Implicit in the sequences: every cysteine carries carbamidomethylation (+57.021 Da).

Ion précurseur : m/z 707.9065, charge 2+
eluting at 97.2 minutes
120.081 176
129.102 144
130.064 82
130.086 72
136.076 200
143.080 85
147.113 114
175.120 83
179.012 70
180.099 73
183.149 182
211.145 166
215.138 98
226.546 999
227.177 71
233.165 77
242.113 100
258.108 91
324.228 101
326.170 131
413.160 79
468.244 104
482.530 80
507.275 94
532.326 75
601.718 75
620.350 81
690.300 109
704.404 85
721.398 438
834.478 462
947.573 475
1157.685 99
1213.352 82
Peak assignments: {"y1": 175.120, "y4": 507.275, "y5": 620.350, "y6": 721.398, "y7": 834.478, "y8": 947.573, "y10": 1157.685, "b2": 143.080, "b3": 258.108, "b5": 468.244, "int. PI-28": 183.149, "int. PI": 211.145, "int. LT": 215.138, "int. IL": 227.177, "int. PIL": 324.228, "int. DPI": 326.170, "Imm-F": 120.081}
Peptide: AADPILLTLFANR (0.99)
Elemental formula: C65H107N17O18
Calculated mass: 1413.7980 Da
Precursor mass error: +0.3 ppm
Measured neutral mass: 1413.798 Da
Order not shown by the fragments: P4-I5, F10-N12

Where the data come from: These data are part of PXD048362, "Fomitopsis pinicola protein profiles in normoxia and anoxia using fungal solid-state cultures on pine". organism=Fomitopsis pinicola. The sample was digested using trypsin. Instrument used: Orbitrap Exploris 480.